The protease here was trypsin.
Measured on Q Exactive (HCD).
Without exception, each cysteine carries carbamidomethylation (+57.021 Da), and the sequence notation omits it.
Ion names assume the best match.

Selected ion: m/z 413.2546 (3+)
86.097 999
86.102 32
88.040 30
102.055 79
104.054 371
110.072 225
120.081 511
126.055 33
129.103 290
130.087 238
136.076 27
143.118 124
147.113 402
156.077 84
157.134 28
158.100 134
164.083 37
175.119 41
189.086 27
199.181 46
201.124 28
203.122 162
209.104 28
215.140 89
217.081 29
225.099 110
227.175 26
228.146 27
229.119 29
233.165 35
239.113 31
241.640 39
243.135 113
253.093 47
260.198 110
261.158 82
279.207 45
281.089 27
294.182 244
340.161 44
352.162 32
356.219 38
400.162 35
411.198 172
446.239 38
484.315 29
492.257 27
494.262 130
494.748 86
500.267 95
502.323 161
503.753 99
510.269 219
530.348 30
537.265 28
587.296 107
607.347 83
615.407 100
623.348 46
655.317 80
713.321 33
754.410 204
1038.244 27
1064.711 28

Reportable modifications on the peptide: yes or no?
Negative.

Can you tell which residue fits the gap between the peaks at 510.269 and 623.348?
The spacing of 113.079 matches leucine or isoleucine (L/I), whose residue mass is 113.084.

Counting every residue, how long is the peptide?
The peptide is 11 residues long.

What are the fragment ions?
* 147.113 = y1
* 260.198 = y2
* 502.323 = y4
* 615.407 = y5
* 340.161 = b3
* 411.198 = b4
* 510.269 = b5
* 623.348 = b6
* 129.103 = y1-H2O
* 130.087 = y1-NH3
* 484.315 = y4-H2O
* 492.257 = b5-H2O
* 356.219 = internal LLE
* 86.097 = Imm-L/I
* 102.055 = Imm-E
* 110.072 = Imm-H

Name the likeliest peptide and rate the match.
TTHAVLLEIIK
ID confidence: 90%

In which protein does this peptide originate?
Peroxisomal membrane protein PMP34 (Slc25a17, O70579), residues 47 to 57.

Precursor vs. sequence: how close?
The computed m/z is 413.2553; the error is therefore -1.8 ppm.